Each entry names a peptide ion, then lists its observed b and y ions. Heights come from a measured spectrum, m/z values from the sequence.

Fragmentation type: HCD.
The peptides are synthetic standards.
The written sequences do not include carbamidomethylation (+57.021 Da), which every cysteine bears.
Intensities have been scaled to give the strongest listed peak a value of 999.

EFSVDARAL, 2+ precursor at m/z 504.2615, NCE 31
1. 132.102	50 "y1"
2. 203.139	10 "y2"
3. 277.118	60 "b2"
4. 322.690	10 "y6^2"
5. 359.240	50 "y3"
6. 364.150	20 "b3"
7. 430.277	539 "y4"
8. 545.304	999 "y5"
9. 644.373	230 "y6"
10. 731.405	709 "y7"
11. 878.473	30 "y8"

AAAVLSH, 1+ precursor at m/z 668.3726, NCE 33
1. 156.077	869 "y1"
2. 214.119	519 "b3"
3. 243.109	999 "y2"
4. 313.187	470 "b4"
5. 356.193	529 "y3"
6. 426.271	100 "b5"
7. 455.261	160 "y4"
8. 513.303	100 "b6"

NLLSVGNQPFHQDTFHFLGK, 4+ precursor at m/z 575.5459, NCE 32
1. 147.113	59 "y1"
2. 159.113	880 "y3^2"
3. 201.120	214 "y5^3"
4. 204.134	155 "y2"
5. 228.134	642 "b2"
6. 301.176	24 "y5^2"
7. 317.218	190 "y3"
8. 341.218	297 "b3"
9. 425.235	24 "y7^2"
10. 428.250	24 "b4"
11. 464.287	214 "y4"
12. 491.914	12 "y12^3"
13. 546.777	12 "y9^2"
14. 572.615	12 "y14^3"
15. 591.622	59 "y15^3"
16. 601.346	107 "y5"
17. 615.307	214 "y10^2"
18. 624.644	83 "y16^3"
19. 653.655	24 "y17^3"
20. 688.841	59 "y11^2"
21. 737.367	690 "y12^2"
22. 748.414	36 "y6"
23. 801.397	48 "y13^2"
24. 849.462	71 "y7"
25. 849.915	24 "b15^2"
26. 858.418	107 "y14^2"
27. 886.929	999 "y15^2"
28. 936.463	214 "y16^2"
29. 964.489	71 "y8"
30. 979.979	214 "y17^2"
31. 1092.547	83 "y9"
32. 1229.606	71 "y10"
33. 1376.675	24 "y11"
34. 1473.727	95 "y12"

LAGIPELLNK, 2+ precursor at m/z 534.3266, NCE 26
1. 185.128	160 "b2"
2. 242.150	310 "b3"
3. 261.156	20 "y2"
4. 355.234	150 "b4"
5. 357.213	60 "y6^2"
6. 374.240	20 "y3"
7. 487.324	20 "y4"
8. 713.419	999 "y6"
9. 826.503	10 "y7"
10. 883.525	220 "y8"
11. 954.562	60 "y9"

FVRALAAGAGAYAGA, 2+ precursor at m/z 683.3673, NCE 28
1. 147.076	140 "y2"
2. 218.114	260 "y3"
3. 247.144	10 "b2"
4. 381.177	150 "y4"
5. 393.735	30 "b8^2"
6. 403.245	30 "b3"
7. 429.253	110 "b9^2"
8. 452.214	20 "y5"
9. 457.764	719 "b10^2"
10. 493.283	549 "b11^2"
11. 509.235	20 "y6"
12. 574.814	220 "b12^2"
13. 587.366	90 "b5"
14. 610.333	70 "b13^2"
15. 637.294	30 "y8"
16. 638.844	40 "b14^2"
17. 658.404	120 "b6"
18. 708.331	30 "y9"
19. 729.441	130 "b7"
20. 779.368	20 "y10"
21. 786.462	80 "b8"
22. 857.499	160 "b9"
23. 914.521	270 "b10"
24. 985.558	999 "b11"
25. 1119.591	30 "y13"
26. 1148.621	360 "b12"
27. 1219.658	60 "b13"

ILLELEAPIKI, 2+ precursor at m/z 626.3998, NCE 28
1. 132.102	110 "y1"
2. 227.175	659 "b2"
3. 260.197	160 "y2"
4. 340.259	90 "b3"
5. 469.302	130 "b4"
6. 470.334	220 "y4"
7. 513.316	140 "y9^2"
8. 541.371	150 "y5"
9. 670.413	190 "y6"
10. 782.466	90 "b7"
11. 783.497	340 "y7"
12. 912.540	559 "y8"
13. 1025.624	999 "y9"
14. 1138.708	140 "y10"

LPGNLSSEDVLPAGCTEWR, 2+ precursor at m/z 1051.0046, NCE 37
1. 175.119	160 "y1"
2. 211.144	80 "b2"
3. 268.166	40 "b3"
4. 361.198	280 "y2"
5. 382.208	400 "b4"
6. 490.241	40 "y3"
7. 495.293	60 "b5"
8. 591.289	60 "y4"
9. 751.319	30 "y5"
10. 808.341	100 "y6"
11. 879.378	70 "y7"
12. 913.426	80 "b9"
13. 976.431	999 "y8"
14. 994.463	20 "y18^2"
15. 1012.495	30 "b10"
16. 1089.515	300 "y9"
17. 1188.583	250 "y10"
18. 1303.610	150 "y11"
19. 1432.653	70 "y12"
20. 1519.685	160 "y13"
21. 1606.717	190 "y14"
22. 1719.801	30 "y15"
23. 1890.865	40 "y17"

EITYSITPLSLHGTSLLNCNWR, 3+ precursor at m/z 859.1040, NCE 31
1. 175.119	150 "y1"
2. 238.124	60 "y3^2"
3. 243.134	330 "b2"
4. 344.182	190 "b3"
5. 361.198	60 "y2"
6. 475.241	60 "y3"
7. 594.277	30 "b5"
8. 635.272	70 "y4"
9. 679.325	390 "y11^2"
10. 735.867	70 "y12^2"
11. 749.315	220 "y5"
12. 779.383	190 "y13^2"
13. 835.925	40 "y14^2"
14. 862.399	200 "y6"
15. 884.452	999 "y15^2"
16. 934.975	619 "y16^2"
17. 975.483	130 "y7"
18. 991.517	160 "y17^2"
19. 1035.033	500 "y18^2"
20. 1062.515	240 "y8"
21. 1116.565	160 "y19^2"
22. 1163.563	220 "y9"
23. 1167.089	210 "y20^2"
24. 1220.584	879 "y10"
25. 1357.643	679 "y11"
26. 1470.727	130 "y12"
27. 1557.759	140 "y13"
28. 1670.843	50 "y14"
29. 1767.896	200 "y15"
30. 1868.944	30 "y16"

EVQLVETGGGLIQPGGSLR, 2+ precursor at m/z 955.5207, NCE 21
1. 175.119	40 "y1"
2. 288.203	30 "y2"
3. 357.177	140 "b3"
4. 375.235	20 "y3"
5. 432.257	20 "y4"
6. 470.261	210 "b4"
7. 489.278	20 "y5"
8. 569.329	250 "b5"
9. 586.331	999 "y6"
10. 671.360	10 "y14^2"
11. 698.372	120 "b6"
12. 714.389	440 "y7"
13. 777.436	10 "y16^2"
14. 799.420	120 "b7"
15. 827.473	200 "y8"
16. 841.465	60 "y17^2"
17. 856.441	50 "b8"
18. 913.463	60 "b9"
19. 940.557	50 "y9"
20. 970.484	80 "b10"
21. 997.579	90 "y10"
22. 1054.600	140 "y11"
23. 1083.568	150 "b11"
24. 1111.622	230 "y12"
25. 1196.652	200 "b12"
26. 1212.670	180 "y13"
27. 1324.711	190 "b13"
28. 1341.712	280 "y14"
29. 1440.781	90 "y15"
30. 1553.865	30 "y16"

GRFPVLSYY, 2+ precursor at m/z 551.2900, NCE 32
1. 182.081	649 "y1"
2. 214.130	50 "b2"
3. 335.705	20 "b6^2"
4. 345.145	430 "y2"
5. 361.198	70 "b3"
6. 379.221	60 "b7^2"
7. 432.177	20 "y3"
8. 460.753	10 "b8^2"
9. 557.319	350 "b5"
10. 670.404	539 "b6"
11. 757.436	999 "b7"
12. 920.499	460 "b8"

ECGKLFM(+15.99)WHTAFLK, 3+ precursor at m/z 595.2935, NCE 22
1. 147.113	555 "y1"
2. 260.197	111 "y2"
3. 290.081	361 "b2"
4. 358.708	166 "y6^2"
5. 407.265	55 "y3"
6. 441.696	28 "b7^2"
7. 451.748	111 "y7^2"
8. 478.302	83 "y4"
9. 525.266	111 "y8^2"
10. 534.736	28 "b8^2"
11. 579.350	194 "y5"
12. 588.281	55 "b5"
13. 598.800	222 "y9^2"
14. 603.265	194 "b9^2"
15. 653.789	55 "b10^2"
16. 655.342	333 "y10^2"
17. 689.308	83 "b11^2"
18. 716.409	250 "y6"
19. 719.389	83 "y11^2"
20. 747.900	999 "y12^2"
21. 762.842	222 "b12^2"
22. 819.384	333 "b13^2"
23. 827.915	83 "y13^2"
24. 882.385	28 "b7"
25. 902.488	111 "y7"

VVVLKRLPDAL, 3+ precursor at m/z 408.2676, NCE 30
1. 132.102	699 "y1"
2. 199.144	879 "b2"
3. 203.139	160 "y2"
4. 298.213	100 "b3"
5. 404.792	10 "b7^2"
6. 406.753	170 "y7^2"
7. 415.219	100 "y4"
8. 463.295	430 "y8^2"
9. 510.832	170 "b9^2"
10. 512.829	999 "y9^2"
11. 528.303	30 "y5"
12. 546.350	30 "b10^2"
13. 562.364	619 "y10^2"
14. 684.404	150 "y6"
15. 808.577	20 "b7"
16. 812.499	430 "y7"
17. 925.583	350 "y8"
18. 1024.651	20 "y9"

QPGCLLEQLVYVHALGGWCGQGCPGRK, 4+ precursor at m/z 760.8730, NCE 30
1. 147.113	154 "y1"
2. 226.119	51 "b2"
3. 229.148	51 "y4^2"
4. 283.140	205 "b3"
5. 337.674	51 "y6^2"
6. 430.214	51 "y8^2"
7. 457.288	435 "y4"
8. 510.229	154 "y9^2"
9. 547.589	230 "y15^3"
10. 580.612	51 "y16^3"
11. 634.967	179 "y17^3"
12. 660.290	384 "y12^2"
13. 667.989	128 "y18^3"
14. 674.340	512 "y6"
15. 705.684	179 "y19^3"
16. 716.832	359 "y13^2"
17. 748.370	256 "y20^3"
18. 752.351	794 "y14^2"
19. 791.384	230 "y21^3"
20. 802.399	51 "y7"
21. 820.880	922 "y15^2"
22. 829.079	230 "y22^3"
23. 859.420	307 "y8"
24. 866.774	179 "y23^3"
25. 870.414	461 "y16^2"
26. 926.440	154 "b8"
27. 951.946	999 "y17^2"
28. 1001.480	589 "y18^2"
29. 1019.451	179 "y9"
30. 1058.022	307 "y19^2"
31. 1122.052	205 "y20^2"
32. 1186.573	154 "y21^2"
33. 1319.573	77 "y12"